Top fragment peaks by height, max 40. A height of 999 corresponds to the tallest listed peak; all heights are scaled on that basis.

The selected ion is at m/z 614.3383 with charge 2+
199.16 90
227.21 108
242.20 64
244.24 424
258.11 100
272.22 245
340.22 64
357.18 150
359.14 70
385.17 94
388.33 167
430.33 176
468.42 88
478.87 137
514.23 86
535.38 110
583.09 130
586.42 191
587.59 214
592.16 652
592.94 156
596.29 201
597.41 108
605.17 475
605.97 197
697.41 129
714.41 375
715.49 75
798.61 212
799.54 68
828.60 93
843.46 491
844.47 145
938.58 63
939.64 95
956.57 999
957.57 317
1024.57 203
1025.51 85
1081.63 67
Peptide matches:
#1 [+57.0215]-TLLEQRPEGK - 0.70
Observed mass: 1226.662 Da
Ions assigned: 430.33 (y(4)); 586.42 (y(5)); 714.41 (y(6)); 843.46 (y(7)); 956.57 (y(8)); 478.87 (y(8)^2); 535.38 (y(9)^2); 272.22 (b(2)); 385.17 (b(3)); 514.23 (b(4)); 798.61 (b(6)); 1024.57 (b(8)); 1081.63 (b(9)); 697.41 (y(6)-NH3); 938.58 (y(8)-H2O); 939.64 (y(8)-NH3); 244.24 (a(2)); 605.17 (parent-H2O^2); 715.49 (y(6)+i); 799.54 (b(6)+i); 844.47 (y(7)+i); 957.57 (y(8)+i); 1025.51 (b(8)+i)

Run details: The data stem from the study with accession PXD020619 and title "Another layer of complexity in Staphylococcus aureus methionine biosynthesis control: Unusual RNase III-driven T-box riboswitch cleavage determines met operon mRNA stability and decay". Species of origin: Staphylococcus aureus subsp. aureus str. Newman. Conditions of this sample: strain: Newman; material: cells; medium: chemically defined medium without methionine; treatment: methionine addition after methionine deprivation; dose: 10 mM methionine; time: 60 min after methionine addition; method: Orbitrap Elite, label-free. Peptides were generated by digestion with trypsin. The peptide ions were fragmented by CID. Fragment m/z values are accurate only to about 0.5.